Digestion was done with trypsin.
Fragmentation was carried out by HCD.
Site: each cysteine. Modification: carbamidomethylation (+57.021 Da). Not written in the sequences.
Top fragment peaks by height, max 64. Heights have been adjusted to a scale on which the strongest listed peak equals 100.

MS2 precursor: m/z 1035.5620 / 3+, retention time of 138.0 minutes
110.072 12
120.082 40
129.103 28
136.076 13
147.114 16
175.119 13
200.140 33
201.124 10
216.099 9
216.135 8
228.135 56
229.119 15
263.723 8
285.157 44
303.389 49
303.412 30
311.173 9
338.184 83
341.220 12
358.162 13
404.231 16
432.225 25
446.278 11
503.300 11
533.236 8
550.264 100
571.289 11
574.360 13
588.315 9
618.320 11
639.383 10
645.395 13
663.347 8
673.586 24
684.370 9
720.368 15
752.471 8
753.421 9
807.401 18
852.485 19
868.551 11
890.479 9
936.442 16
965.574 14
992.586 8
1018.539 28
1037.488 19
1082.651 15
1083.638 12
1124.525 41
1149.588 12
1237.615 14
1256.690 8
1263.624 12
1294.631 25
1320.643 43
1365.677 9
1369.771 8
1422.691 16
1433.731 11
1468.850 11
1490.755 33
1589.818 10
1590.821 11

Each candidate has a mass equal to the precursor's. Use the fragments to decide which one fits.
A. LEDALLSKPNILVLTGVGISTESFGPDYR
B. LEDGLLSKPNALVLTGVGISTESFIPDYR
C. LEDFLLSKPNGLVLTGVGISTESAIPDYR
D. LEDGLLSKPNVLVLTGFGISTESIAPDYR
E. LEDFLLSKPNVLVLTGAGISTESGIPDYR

Final answer: E, LEDFLLSKPNVLVLTGAGISTESGIPDYR. Compare the matched b and y ions: 4 for A, 5 for B, 6 for C, 5 for D and 18 for E.

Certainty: 98%
Assigned peaks:
- 120.082: immonium F
- 136.076: immonium Y
- 175.119: y1
- 311.173: int. PNV
- 338.184: y2
- 358.162: b3
- 533.236: y4-NH3
- 550.264: y4
- 618.320: b5
- 663.347: y5
- 720.368: y6
- 807.401: y7
- 936.442: y8
- 1037.488: y9
- 1124.525: y10
- 1237.615: y11
- 1256.690: b11
- 1294.631: y12
- 1365.677: y13
- 1369.771: b12
- 1422.691: y14
- 1468.850: b13